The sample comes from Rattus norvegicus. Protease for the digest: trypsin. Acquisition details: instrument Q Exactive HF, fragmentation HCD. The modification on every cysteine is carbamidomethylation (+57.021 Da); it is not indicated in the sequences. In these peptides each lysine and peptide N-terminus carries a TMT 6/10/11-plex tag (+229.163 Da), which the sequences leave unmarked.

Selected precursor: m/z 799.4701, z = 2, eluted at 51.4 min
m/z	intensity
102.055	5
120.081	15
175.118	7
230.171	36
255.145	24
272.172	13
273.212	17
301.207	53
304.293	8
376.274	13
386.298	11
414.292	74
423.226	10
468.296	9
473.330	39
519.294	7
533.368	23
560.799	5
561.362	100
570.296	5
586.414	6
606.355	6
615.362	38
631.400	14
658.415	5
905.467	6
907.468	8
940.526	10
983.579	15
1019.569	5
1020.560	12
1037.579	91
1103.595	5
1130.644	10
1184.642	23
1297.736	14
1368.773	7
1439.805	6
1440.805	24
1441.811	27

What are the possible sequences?
ALFPPVEFPVPR (99%)

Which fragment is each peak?
y(1) 175.118
y(2) 272.172
y(4) 468.296
y(5) 615.362
y(8) 940.526
y(9) 1037.579
y(9)²⁺ 519.294
y(10) 1184.642
y(11) 1297.736
b(1) 301.207
b(2) 414.292
b(3) 561.362
b(4) 658.415
b(7) 983.579
b(8) 1130.644
y(2)-NH3 255.145
y(9)-H2O 1019.569
y(9)-NH3 1020.560
a(1) 273.212
a(2) 386.298
a(3) 533.368
int. PPVE 423.226
int. PPVEF 570.296
imm(E) 102.055
imm(F) 120.081
cleaved tag 230.171